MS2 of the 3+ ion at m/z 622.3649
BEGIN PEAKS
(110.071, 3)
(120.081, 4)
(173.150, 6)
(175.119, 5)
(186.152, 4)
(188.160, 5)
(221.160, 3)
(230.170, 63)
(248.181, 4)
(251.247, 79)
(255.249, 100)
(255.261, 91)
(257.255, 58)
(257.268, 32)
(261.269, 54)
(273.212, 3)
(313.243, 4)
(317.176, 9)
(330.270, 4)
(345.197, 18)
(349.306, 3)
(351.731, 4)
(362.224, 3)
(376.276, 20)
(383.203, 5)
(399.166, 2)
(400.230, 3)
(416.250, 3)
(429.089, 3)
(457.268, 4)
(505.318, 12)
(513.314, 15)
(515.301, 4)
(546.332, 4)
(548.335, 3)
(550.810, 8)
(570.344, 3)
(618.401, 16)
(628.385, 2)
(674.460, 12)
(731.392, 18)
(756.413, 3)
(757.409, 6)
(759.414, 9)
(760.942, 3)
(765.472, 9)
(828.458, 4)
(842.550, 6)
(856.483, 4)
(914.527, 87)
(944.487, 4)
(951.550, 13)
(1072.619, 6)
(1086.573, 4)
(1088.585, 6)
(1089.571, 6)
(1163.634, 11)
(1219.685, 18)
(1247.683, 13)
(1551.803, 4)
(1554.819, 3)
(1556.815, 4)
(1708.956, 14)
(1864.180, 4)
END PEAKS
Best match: (+229.16)-DK(+229.16)PDWFLEK(+229.16) (0.99)
Modifications: a TMT 6/10/11-plex tag on the N-terminus, a TMT 6/10/11-plex tag on K2 and a TMT 6/10/11-plex tag on K9; Elemental formula: C80[13C]12H140N15[15N]3O22; Mass error: +1.4 ppm; Cleavages seen: 7 of 8; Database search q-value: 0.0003; Protein match: Glutathione S-transferase omega (A0A3Q2DA87); Precursor neutral mass: 1864.073 Da; Stretches of unproven order: P3-D4
Fragment matches:
BEGIN PEAKS
(110.071, 3) = ?
(120.081, 4) = F immonium
(173.150, 6) = ?
(175.119, 5) = ?
(186.152, 4) = ?
(188.160, 5) = ?
(221.160, 3) = ?
(230.170, 63) = whole tag
(248.181, 4) = ?
(251.247, 79) = ?
(255.249, 100) = ?
(255.261, 91) = ?
(257.255, 58) = ?
(257.268, 32) = ?
(261.269, 54) = ?
(273.212, 3) = ?
(313.243, 4) = ?
(317.176, 9) = ?
(330.270, 4) = ?
(345.197, 18) = b1
(349.306, 3) = ?
(351.731, 4) = b2 2+
(362.224, 3) = ?
(376.276, 20) = y1
(383.203, 5) = ?
(399.166, 2) = PDW internal
(400.230, 3) = ?
(416.250, 3) = ?
(429.089, 3) = ?
(457.268, 4) = ?
(505.318, 12) = y2
(513.314, 15) = ?
(515.301, 4) = ?
(546.332, 4) = ?
(548.335, 3) = ?
(550.810, 8) = b5 2+
(570.344, 3) = K(+229.16)PD internal
(618.401, 16) = y3
(628.385, 2) = ?
(674.460, 12) = a2
(731.392, 18) = ?
(756.413, 3) = ?
(757.409, 6) = ?
(759.414, 9) = ?
(760.942, 3) = y8 2+
(765.472, 9) = y4
(828.458, 4) = ?
(842.550, 6) = ?
(856.483, 4) = ?
(914.527, 87) = b4
(944.487, 4) = ?
(951.550, 13) = y5
(1072.619, 6) = ?
(1086.573, 4) = ?
(1088.585, 6) = ?
(1089.571, 6) = ?
(1163.634, 11) = y7
(1219.685, 18) = a6
(1247.683, 13) = b6
(1551.803, 4) = ?
(1554.819, 3) = ?
(1556.815, 4) = ?
(1708.956, 14) = ?
(1864.180, 4) = ?
END PEAKS
Likely co-fragmented peptide: (+229.16)-WLSDIPAGR (2+, m/z 622.35): 175.119 -> y1, 400.230 -> y4, 513.314 -> y5, 731.392 -> b4, 828.458 -> y8

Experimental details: This sample is of Cyprinodon variegatus origin. The sample: run type: fraction series; material: liver; sex: male; TMT mix: 5 ethinyl estradiol 100 ng/L pools and 5 solvent control (DMSO) pools; time: 7 days exposure. Cleaved with trypsin. Mass spectrometer: LTQ Orbitrap Elite.